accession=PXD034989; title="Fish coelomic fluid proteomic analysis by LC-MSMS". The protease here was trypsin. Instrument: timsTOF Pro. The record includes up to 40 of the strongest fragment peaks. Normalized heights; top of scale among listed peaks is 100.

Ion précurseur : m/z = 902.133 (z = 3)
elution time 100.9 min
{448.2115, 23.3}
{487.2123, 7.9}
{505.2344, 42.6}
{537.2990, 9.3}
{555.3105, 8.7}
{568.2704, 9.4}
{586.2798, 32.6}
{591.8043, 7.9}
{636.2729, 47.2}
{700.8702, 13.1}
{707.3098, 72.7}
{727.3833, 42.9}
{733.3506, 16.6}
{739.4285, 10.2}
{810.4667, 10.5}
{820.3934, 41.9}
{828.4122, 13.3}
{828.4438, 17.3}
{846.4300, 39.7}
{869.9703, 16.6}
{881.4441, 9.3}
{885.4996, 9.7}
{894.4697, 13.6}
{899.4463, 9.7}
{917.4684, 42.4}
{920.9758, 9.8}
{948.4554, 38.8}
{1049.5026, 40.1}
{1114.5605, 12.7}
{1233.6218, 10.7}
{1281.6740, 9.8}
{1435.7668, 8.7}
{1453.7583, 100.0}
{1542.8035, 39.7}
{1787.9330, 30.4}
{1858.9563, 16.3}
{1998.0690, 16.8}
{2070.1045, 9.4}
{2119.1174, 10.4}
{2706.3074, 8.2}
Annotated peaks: y4 at 448.2115, y5 +G at 505.2344, y6 +M at 636.2729, y7 +A at 707.3098, y8 +L at 820.3934, y9 +Q at 948.4554, y10 +T at 1049.5026, y12 +AL at 1233.6218, y18 at 1787.9330, y18++ at 894.4697, y19 +A at 1858.9563, y21 +FL at 2119.1174, b5 at 487.2123, b6 +V at 586.2798, b7 +F at 733.3506, b8 +L at 846.4300, b9 +A at 917.4684, b16 at 1542.8035, b20 at 1998.0690, y19-H2O++ at 920.9758, b6-H2O at 568.2704, b8-H2O at 828.4122, b9-H2O at 899.4463, b13-H2O at 1281.6740, b15-H2O at 1453.7583, PVSVTA internal at 555.3105
Likeliest peptide: EAATNVFLAPVSVTAALTQLAMGGSER, probability 99%
Mods: none
Chemical formula: C117H194N32O39S
Share of listed intensity explained: 80%
Measured neutral mass: 2703.377 Da
Order not shown by the fragments: E1-N5, P10-A15, G24-R27